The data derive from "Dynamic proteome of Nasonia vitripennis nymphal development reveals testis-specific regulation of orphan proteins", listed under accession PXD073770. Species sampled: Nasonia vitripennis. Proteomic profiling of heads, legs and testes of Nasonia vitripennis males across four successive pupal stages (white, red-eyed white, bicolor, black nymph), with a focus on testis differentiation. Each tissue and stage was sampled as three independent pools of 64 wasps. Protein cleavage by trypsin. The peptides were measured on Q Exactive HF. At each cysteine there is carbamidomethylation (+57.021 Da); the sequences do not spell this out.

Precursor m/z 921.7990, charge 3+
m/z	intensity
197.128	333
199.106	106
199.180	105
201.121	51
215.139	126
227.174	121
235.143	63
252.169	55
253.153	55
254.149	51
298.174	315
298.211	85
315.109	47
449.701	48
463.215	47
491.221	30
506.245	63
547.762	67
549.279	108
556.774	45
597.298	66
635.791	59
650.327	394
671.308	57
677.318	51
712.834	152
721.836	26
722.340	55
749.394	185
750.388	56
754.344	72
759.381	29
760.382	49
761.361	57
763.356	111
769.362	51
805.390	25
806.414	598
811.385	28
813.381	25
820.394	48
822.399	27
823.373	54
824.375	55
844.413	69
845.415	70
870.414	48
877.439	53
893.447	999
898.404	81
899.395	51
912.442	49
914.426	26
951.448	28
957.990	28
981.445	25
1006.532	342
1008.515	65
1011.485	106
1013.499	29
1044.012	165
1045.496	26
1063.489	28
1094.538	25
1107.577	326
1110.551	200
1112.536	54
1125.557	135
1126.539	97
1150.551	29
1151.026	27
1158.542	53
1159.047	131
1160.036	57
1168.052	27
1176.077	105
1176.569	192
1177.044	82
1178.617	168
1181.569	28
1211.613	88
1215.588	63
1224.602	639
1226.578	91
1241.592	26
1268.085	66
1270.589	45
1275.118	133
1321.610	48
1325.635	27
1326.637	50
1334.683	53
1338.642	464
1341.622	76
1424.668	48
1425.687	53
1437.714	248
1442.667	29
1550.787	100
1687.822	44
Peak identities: 549.279 (y4), 650.327 (y5), 749.394 (y6), 806.414 (y7), 893.447 (y8), 1006.532 (y9), 1107.577 (y10), 1178.617 (y11), 1338.642 (y12), 1437.714 (y13), 1550.787 (y14), 957.990 (y17++), 1044.012 (y19++), 1125.557 (y20++), 1176.077 (y21++), 1224.602 (y22++), 1275.118 (y23++), 1325.635 (y24++), 215.139 (b2), 1321.610 (y12-NH3), 1215.588 (y22-H2O++), 197.128 (b2-H2O), 298.174 (b3-H2O), 820.394 (b15-NH3++), 870.414 (b16-H2O++), 199.106 (internal-TP), 201.121 (internal-LS), 463.215 (internal-TPTY), 1176.569 (y21++ iso1)
Suggested sequence: LTTPTYGDLNHLVCATLSGVTTCLR
How sure: very high, 99%
Also possible: none found
PTMs: only the fixed ones; Monoisotopic mass: 2762.3731 Da; Error: +0.7 ppm; Backbone bonds with an ion: 18 of 24; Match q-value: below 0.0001; Source protein: Tubulin beta chain (100114292, A0A7M7G7H9); Stretches of unproven order: G7-D8, L9-H11, T22-R25